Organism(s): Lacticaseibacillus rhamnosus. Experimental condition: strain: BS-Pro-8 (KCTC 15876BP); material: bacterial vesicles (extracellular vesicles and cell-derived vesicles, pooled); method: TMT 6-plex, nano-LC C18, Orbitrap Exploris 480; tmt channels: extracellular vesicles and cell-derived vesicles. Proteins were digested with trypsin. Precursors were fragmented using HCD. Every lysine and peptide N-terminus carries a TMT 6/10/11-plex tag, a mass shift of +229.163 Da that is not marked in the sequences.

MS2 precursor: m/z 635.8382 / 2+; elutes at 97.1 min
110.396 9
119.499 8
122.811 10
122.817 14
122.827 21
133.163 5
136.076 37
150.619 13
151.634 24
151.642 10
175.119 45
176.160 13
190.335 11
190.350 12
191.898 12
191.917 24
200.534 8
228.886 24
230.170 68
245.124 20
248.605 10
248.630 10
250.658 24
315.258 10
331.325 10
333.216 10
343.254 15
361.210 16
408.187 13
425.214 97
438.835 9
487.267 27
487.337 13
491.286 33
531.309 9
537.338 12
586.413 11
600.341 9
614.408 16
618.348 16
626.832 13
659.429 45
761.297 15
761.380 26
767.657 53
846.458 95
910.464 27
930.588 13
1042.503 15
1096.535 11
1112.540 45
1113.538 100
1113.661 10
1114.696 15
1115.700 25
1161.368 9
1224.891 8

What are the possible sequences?
MGLSLDYSR [high, 98%]

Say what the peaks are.
175.119: y1 | 425.214: y3 | 910.464: y8 | 361.210: b1 | 618.348: b4 | 846.458: b6 | 245.124: y2-17 | 408.187: y3-17 | 600.341: b4-18 | 333.216: a1 | 626.832: p-18^2+ | 136.076: Imm-Y | 230.170: intact tag

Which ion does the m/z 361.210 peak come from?
What appears at m/z 361.210 is b1, namely the first residue (M), charge 1+.

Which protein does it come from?
Valine--tRNA ligase (valS, A0AB74ICL7), residues 136 to 144.

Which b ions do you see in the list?
b1, b4 and b6.